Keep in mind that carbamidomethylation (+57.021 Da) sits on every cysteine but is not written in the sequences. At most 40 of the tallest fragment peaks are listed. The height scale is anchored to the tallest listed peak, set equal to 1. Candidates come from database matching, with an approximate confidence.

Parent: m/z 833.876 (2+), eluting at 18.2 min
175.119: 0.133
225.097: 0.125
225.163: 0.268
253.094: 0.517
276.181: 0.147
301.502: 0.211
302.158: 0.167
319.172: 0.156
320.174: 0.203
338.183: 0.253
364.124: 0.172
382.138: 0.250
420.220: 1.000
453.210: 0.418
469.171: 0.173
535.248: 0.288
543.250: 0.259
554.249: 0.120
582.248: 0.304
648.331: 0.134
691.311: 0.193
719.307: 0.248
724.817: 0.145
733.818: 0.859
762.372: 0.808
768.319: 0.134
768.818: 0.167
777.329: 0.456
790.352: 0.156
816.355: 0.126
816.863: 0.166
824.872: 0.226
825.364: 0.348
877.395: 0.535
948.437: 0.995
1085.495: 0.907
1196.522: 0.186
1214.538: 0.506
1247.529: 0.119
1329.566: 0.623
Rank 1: LSHDEHADNLDTSGR
Match confidence: 99%
Mods: none | Molecular formula: C66H103N23O28 | Monoisotopic mass: 1665.7343 Da | Matched intensity: 91% | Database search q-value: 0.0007 | Precursor neutral mass: 1665.737 Da | Termini: one end was not made by the enzyme | Order not fixed by the main ion series: S13-G14
Annotation: 175.119 (y1), 225.097 (internal SH), 253.094 (internal HD), 319.172 (y3), 320.174 (b3-H2O), 338.183 (b3), 364.124 (internal HDE-H2O), 382.138 (internal HDE), 420.220 (y4), 453.210 (b4), 469.171 (internal SHDE), 535.248 (y5), 543.250 (y10++), 582.248 (b5), 648.331 (y6), 691.311 (a6), 719.307 (b6), 724.817 (y13-H2O++), 733.818 (y13++), 762.372 (y7), 768.319 (y14-H2O++), 768.818 (y14-NH3++), 777.329 (y14++), 790.352 (b7), 824.872 (parent-H2O++), 825.364 (parent-NH3++), 877.395 (y8), 948.437 (y9), 1085.495 (y10), 1196.522 (y11-H2O), 1214.538 (y11), 1247.529 (b11), 1329.566 (y12)

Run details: Sample species: Streptomyces peucetius subsp. caesius. The protease used was trypsin. Recorded with HCD fragmentation (instrument: Q Exactive HF).